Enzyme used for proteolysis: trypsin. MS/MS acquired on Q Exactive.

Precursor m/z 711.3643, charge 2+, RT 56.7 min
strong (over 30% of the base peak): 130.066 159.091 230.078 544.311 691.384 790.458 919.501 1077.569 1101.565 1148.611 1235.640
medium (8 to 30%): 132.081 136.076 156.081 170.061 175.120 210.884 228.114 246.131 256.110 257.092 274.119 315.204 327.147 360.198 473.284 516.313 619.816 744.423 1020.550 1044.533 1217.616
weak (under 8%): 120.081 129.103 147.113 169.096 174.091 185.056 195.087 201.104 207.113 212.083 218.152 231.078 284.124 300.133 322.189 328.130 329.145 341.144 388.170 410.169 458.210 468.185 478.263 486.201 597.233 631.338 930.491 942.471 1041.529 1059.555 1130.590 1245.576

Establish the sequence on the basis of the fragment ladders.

From precursor m/z 711.3643 and charge 2+, the neutral mass comes to 1420.714 Da.

y ladder, starting at 19.018 for water plus a proton, read from the C-terminus:
y1 175.120: +156.102 = R
y3 360.198: +185.078 = a gap (could be A + N, or G + Q, in either order)
y4 473.284: +113.086 = L/I
y6 691.384: +218.100 = a gap (could be A + F, in either order)
y7 790.458: +99.074 = V
y8 919.501: +129.043 = E
y9 1020.550: +101.049 = T
y10 1077.569: +57.019 = G
y11 1148.611: +71.042 = A
y12 1235.640: +87.029 = S
Between the last y ion and the whole peptide (MH+): 186.08 = W

Together the steps give WSAGTEV{218.100}L{185.078}R, with each open stretch written as its mass. L = Leu or Ile.

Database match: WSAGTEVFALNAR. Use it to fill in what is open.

218.100: FA, 218.106 by calculation
185.078: NA, 185.080 by calculation
Total: 1420.710 Da calculated, 1420.714 Da from the precursor.

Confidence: 0.99
Peaks accounted for: 175.120 (y1 +R), 360.198 (y3 +NA), 473.284 (y4 +L), 691.384 (y6 +FA), 790.458 (y7 +V), 919.501 (y8 +E), 1020.550 (y9 +T), 1077.569 (y10 +G), 1148.611 (y11 +A), 1235.640 (y12 +S), 274.119 (b2 +WS), 1059.555 (y10-18), 1130.590 (y11-18), 256.110 (b2-18), 327.147 (b3-18), 120.081 (imm(F)), 159.091 (imm(W))
Likely co-fragmented peptide: LAHGNWIDVLER [z=2] - 322.189 (b3), 516.313 (y4), 631.338 (y5), 744.423 (y6), 1101.565 (y9)